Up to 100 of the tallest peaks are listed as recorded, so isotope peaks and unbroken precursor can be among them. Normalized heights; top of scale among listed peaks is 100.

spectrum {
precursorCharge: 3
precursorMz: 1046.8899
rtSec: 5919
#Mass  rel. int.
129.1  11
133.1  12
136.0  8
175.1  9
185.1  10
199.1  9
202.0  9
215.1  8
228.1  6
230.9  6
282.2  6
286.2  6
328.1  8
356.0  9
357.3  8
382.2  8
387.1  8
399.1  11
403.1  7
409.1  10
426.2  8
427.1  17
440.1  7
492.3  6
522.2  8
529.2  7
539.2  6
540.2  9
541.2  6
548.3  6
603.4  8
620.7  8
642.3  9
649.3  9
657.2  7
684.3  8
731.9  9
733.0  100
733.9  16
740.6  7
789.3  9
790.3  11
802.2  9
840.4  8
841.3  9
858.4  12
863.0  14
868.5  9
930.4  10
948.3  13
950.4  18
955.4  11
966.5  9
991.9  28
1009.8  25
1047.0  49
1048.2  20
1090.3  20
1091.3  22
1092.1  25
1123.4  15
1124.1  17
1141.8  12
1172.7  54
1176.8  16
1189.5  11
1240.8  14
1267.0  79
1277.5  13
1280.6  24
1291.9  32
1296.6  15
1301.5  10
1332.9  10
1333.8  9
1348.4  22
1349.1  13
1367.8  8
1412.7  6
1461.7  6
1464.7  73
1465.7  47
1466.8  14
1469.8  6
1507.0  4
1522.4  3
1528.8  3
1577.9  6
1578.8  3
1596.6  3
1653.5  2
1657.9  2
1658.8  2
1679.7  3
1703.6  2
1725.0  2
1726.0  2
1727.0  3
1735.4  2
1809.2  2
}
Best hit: SNGGGALTEAVSLSGLFIPAGPIVQVRDNNGK (99%)
Monoisotopic mass: 3137.6469 Da
Mass error: +0.3 ppm
Bond coverage: 17 of 31
Neutral mass: 3137.648 Da
Identified fragments: 129.1 -> y1-H2O | 185.1 -> b2-NH3 | 202.0 -> b2 | 426.2 -> b6-H2O | 427.1 -> b6-NH3 | 539.2 -> b7-H2O | 540.2 -> b7-NH3 | 620.7 -> y11(2+) | 684.3 -> y13(2+) | 733.0 -> y14(2+) | 802.2 -> y7 | 840.4 -> b10-H2O | 841.3 -> b10-NH3 | 858.4 -> b10 | 863.0 -> y16(2+) | 930.4 -> y8 | 948.3 -> y18(2+) | 950.4 -> b21(2+) | 991.9 -> y19(2+) | 1176.8 -> y23(2+) | 1291.9 -> y25(2+) | 1296.6 -> y12 | 1301.5 -> b15 | 1348.4 -> y26(2+) | 1367.8 -> y13 | 1412.7 -> y28(2+) | 1464.7 -> y14 | 1465.7 -> y14+i | 1577.9 -> y15 | 1578.8 -> y15+i | 1657.9 -> b18-NH3 | 1725.0 -> y16

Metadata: Digested with trypsin. MS/MS on Orbitrap Fusion, fragmentation by HCD. The fragment scans are low resolution (about ±0.5 m/z).